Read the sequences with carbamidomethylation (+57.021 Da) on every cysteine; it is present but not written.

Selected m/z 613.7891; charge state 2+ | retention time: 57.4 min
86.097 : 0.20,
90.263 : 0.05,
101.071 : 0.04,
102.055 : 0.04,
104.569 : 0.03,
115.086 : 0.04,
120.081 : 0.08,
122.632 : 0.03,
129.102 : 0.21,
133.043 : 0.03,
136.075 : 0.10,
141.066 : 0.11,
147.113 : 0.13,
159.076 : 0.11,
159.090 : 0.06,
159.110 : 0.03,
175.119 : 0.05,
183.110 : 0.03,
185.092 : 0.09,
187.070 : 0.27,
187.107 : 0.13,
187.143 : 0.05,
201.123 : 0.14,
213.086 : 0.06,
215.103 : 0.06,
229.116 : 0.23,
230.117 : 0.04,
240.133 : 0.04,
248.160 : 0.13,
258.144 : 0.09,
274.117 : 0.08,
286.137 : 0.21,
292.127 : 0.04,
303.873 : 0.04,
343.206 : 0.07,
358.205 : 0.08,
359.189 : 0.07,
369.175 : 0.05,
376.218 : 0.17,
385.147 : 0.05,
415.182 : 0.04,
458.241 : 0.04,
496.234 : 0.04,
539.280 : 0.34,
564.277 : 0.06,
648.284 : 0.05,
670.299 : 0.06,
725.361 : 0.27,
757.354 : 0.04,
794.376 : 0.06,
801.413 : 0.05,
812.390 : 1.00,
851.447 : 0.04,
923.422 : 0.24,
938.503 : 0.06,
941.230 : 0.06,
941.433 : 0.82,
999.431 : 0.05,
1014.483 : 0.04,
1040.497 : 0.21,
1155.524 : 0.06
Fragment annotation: y1 +K at 147.113; y2 +T at 248.160; y3 +Q at 376.218; y4 +Y at 539.280; y5 +W at 725.361; y6 +S at 812.390; y7 +E at 941.433; y8 +V at 1040.497; y9 +D at 1155.524; b2 +AD at 187.070; b3 +V at 286.137; b4 +E at 415.182; y1-H2O at 129.102; y3-H2O at 358.205; y3-NH3 at 359.189; y6-H2O at 794.376; y7-H2O at 923.422; a2 at 159.076; a3 at 258.144; int(DV-CO) at 187.107; int(VE-CO) at 201.123; int(DV) at 215.103; int(VE) at 229.116; int(SW) at 274.117; int(YQ) at 292.127; imm. Q at 101.071; imm. E at 102.055; imm. Y at 136.075; imm. W at 159.090
First choice: ADVESWYQTK (0.99)
Calculated monoisotopic mass: 1225.5615 Da
Error: +1.7 ppm
Explained intensity: 76%
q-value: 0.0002
Protein: Keratin, type II cuticular Hb4 (Krt84, Q99M73)
Measured neutral mass: 1225.564 Da
Order taken from the database: none

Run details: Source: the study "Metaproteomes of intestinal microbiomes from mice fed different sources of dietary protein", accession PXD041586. Study of how the source of dietary protein changes gut microbiota composition and function in mice, using metaproteomics of fecal samples. Conventional and germ-free C57BL/6J mice were fed a series of defined diets (soy, casein, brown rice, yeast, pea, egg white protein at 20% or 40%) for one week each, with feces collected at the end of each week. Experimental condition: strain: C57BL/6J; material: feces; treatment: 20% casein protein diet. The proteins were cleaved with trypsin. Spectra were acquired by HCD fragmentation; the instrument was Q Exactive HF.